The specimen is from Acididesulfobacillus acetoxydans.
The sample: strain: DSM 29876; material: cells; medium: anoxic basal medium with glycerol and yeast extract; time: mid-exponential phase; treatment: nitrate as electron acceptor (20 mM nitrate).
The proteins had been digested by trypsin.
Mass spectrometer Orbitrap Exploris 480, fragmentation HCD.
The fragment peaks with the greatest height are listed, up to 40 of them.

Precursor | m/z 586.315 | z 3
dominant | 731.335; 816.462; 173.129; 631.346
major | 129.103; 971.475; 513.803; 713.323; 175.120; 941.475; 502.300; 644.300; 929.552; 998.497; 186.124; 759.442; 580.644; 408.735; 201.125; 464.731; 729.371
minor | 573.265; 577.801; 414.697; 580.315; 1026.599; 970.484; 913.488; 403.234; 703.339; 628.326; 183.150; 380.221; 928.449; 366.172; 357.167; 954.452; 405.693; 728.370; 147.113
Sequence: ARESEASPLGKEVLDR
Conf.: 99%
Could also be: nothing close
Modifications: none
Formula: C73H125N23O27
Bonds covered: 10 of 15
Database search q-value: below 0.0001
Taxon: Acididesulfobacillus acetoxydans
Observed mass: 1755.923 Da
Fragment assignments: 175.120 y1; 403.234 y3; 502.300 y4; 631.346 y5; 759.442 y6; 380.221 y6^2; 816.462 y7; 408.735 y7^2; 929.552 y8; 1026.599 y9; 513.803 y9^2; 573.265 b5; 644.300 b6; 731.335 b7; 366.172 b7^2; 414.697 b8^2; 941.475 b9; 998.497 b10; 628.326 b12^2; 713.323 b7-18; 357.167 b7-18^2; 405.693 b8-18^2; 703.339 a7; 580.315 prec-18^3; 580.644 prec-17^3; 186.124 int(GK)